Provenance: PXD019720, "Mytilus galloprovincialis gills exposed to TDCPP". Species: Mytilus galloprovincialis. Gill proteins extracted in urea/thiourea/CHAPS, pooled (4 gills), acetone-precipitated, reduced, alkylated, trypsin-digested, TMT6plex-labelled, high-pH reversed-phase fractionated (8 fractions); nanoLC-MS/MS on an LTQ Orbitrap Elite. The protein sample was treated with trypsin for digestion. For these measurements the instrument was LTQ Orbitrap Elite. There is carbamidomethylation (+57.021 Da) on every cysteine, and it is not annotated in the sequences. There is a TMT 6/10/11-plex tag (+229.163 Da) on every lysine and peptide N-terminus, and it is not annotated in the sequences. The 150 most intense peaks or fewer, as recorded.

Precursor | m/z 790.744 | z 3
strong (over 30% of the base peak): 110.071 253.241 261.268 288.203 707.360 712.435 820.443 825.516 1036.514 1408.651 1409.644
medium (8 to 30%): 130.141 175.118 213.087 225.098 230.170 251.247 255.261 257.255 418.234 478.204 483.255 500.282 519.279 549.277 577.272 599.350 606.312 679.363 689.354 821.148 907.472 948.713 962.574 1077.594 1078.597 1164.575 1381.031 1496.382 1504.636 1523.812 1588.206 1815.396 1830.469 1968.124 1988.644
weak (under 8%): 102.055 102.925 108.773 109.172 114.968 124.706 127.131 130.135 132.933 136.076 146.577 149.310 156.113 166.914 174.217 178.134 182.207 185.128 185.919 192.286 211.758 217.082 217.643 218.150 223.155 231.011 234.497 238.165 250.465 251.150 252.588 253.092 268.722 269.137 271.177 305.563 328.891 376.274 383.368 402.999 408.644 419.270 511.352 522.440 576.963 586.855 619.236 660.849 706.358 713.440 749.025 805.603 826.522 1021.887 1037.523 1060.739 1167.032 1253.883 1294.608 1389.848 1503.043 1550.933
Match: GMTSTLSEQEDHILVPDLR [high, 99%]
PTMs: only the fixed ones; Formula: C98[13C]4H169N26[15N]O35S; Theoretical neutral mass: 2369.2100 Da; Cleavages seen: 16 of 18; Source protein: NAD(P)H oxidase (H2O2-forming) (MGAL_10B090349, A0A8B6GX76); Residues: 416-434; Protein's organism: Mytilus galloprovincialis; Observed mass: 2369.210 Da; Order not shown by the fragments: G1-M2, P16-D17
Ion assignments: 288.203 = y2+ | 110.071 = imm(H) | 712.435 = y6+ | 707.360 = b5+ | 1408.651 = b11+ | 820.443 = b6+ | 1409.644 = b11+ M+1 | 825.516 = y7+ | 1036.514 = b8+ | 500.282 = y4+ | 130.141 = reporter ion | 606.312 = b4+ | 962.574 = y8+ | 230.170 = whole tag | 175.118 = y1+ | 483.255 = y4-NH3+ | 213.087 = internal PD | 907.472 = b7+ | 1077.594 = y9+ | 1164.575 = b9+ | 689.354 = b5-H2O+ | 679.363 = a5+ | 599.350 = y5+ | 1078.597 = y9+ M+1 | 418.234 = b2+ | 225.098 = internal DH-CO | 519.279 = b3+ | 253.092 = internal DH | 127.131 = reporter ion | 102.055 = imm(E) | 130.135 = reporter ion | 271.177 = y2-NH3+ | 251.150 = internal HI | 223.155 = internal HI-CO | 217.082 = internal SE | 826.522 = y7+ M+1 | 713.440 = y6+ M+1 | 1037.523 = b8+ M+1